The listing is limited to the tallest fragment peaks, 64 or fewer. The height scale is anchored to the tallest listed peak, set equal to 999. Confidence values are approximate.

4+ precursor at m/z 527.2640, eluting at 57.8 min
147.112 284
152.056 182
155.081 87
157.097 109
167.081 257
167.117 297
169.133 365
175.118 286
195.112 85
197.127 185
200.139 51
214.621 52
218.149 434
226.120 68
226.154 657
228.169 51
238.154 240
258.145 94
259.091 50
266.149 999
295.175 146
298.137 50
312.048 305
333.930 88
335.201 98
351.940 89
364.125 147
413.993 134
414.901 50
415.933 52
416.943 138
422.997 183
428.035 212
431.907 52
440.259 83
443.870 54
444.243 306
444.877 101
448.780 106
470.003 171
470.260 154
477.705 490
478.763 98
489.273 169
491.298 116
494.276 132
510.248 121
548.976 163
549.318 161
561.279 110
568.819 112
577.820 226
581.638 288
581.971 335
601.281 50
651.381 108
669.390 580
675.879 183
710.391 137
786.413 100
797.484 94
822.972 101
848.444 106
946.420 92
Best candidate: S(ph)PVPKS(ph)PVEEVKPKPEAK [99%]
PTMs: phosphorylation on S1 and phosphorylation on S6
Formula: C88H150N22O33P2
Calculated mass: 2105.0211 Da
Cleavages seen: 9 of 17
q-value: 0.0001
Protein match: Neurofilament medium polypeptide (Nefm, P12839)
Residues: 604-621
Protein's organism: Rattus norvegicus
Order not shown by the fragments: S1-V3, P4-S6, P7-V8, P13-K14, P15-E16
Assignments:
m/z 147.112: y1
m/z 167.081: b2-98
m/z 200.139: y2-18
m/z 218.149: y2
m/z 266.149: b3-98
m/z 298.137: internal PEA
m/z 335.201: y6^2+
m/z 364.125: b3
m/z 444.243: y4
m/z 448.780: y8^2+
m/z 491.298: b5-98
m/z 568.819: y10-18^2+
m/z 577.820: y10^2+
m/z 581.638: y15^3+
m/z 581.971: y15^3+ isotope
m/z 651.381: y6-18
m/z 669.390: y6
m/z 675.879: y12^2+
m/z 710.391: y13-98^2+
m/z 797.484: y7
m/z 822.972: y15-98^2+

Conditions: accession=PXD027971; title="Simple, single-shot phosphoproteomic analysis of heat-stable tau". Species listed for the study: Macaca mulatta and Rattus norvegicus. Digestion of the proteins employed trypsin. The instrument in this experiment was Q Exactive.